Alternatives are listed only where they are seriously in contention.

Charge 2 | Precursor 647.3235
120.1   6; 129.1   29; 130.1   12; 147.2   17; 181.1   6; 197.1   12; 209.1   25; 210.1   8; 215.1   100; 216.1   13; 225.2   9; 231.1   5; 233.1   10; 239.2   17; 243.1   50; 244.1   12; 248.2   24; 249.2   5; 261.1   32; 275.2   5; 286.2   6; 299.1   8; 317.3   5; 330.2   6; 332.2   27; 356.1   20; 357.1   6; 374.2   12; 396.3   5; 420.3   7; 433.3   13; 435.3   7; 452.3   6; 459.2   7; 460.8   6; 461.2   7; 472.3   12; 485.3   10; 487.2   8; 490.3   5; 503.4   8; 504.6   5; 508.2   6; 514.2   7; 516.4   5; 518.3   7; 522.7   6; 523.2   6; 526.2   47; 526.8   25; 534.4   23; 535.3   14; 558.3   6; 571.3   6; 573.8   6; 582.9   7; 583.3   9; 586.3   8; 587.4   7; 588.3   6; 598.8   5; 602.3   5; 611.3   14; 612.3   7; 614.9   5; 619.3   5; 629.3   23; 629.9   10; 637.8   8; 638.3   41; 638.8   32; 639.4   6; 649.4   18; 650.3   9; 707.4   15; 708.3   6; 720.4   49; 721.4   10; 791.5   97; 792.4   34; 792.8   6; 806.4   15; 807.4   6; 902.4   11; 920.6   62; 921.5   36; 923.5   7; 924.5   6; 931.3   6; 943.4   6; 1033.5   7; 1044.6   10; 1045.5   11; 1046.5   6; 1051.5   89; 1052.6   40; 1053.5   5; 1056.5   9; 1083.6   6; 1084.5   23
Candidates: {"EIMEAADTTGKK": "almost certain"}
PTMs: none; Calculated monoisotopic mass: 1292.6282 Da; Error: +3.3 ppm; Intensity explained: 57%; Bond coverage: 11 of 11; Protein match: Aminotransferase class-III (Nmar_1017, A9A3I1); Position in protein: 287-298; Organism: Nitrosopumilus maritimus; Measured neutral mass: 1292.632 Da
Peak identities: 129.1 y1-H2O; 147.2 y1; 215.1 a2; 225.2 b2-H2O; 243.1 b2; 275.2 y2; 332.2 y3; 356.1 b3-H2O; 357.1 b3-H2O M+1; 374.2 b3; 396.3 y8++; 433.3 y4; 460.8 y9++; 485.3 b4-H2O; 503.4 b4; 516.4 y5-H2O; 526.2 y10++; 534.4 y5; 582.9 y11++; 638.3 prec-H2O++; 649.4 y6; 650.3 y6 M+1; 720.4 y7; 721.4 y7 M+1; 791.5 y8; 792.4 y8 M+1; 920.6 y9; 921.5 y9 M+1; 1033.5 y10-H2O; 1051.5 y10; 1052.6 y10 M+1

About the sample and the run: Source species: Nitrosopumilus maritimus SCM1. The study asks how growth temperature and iron availability interact to shape iron requirements and iron use efficiency in the marine ammonia-oxidizing archaeon Nitrosopumilus maritimus SCM1. Cultures were grown at 23, 27 and 32 °C under low-iron (250 nM) and high-iron (1.25 µM) conditions, and whole-cell proteomes were compared. Sample details: strain: SCM1; material: whole cells; medium: trace metal clean medium with 1 mM ammonia. Cleavage enzyme: trypsin. MS/MS acquired on Orbitrap Fusion. The fragment scans are low resolution (about ±0.5 m/z).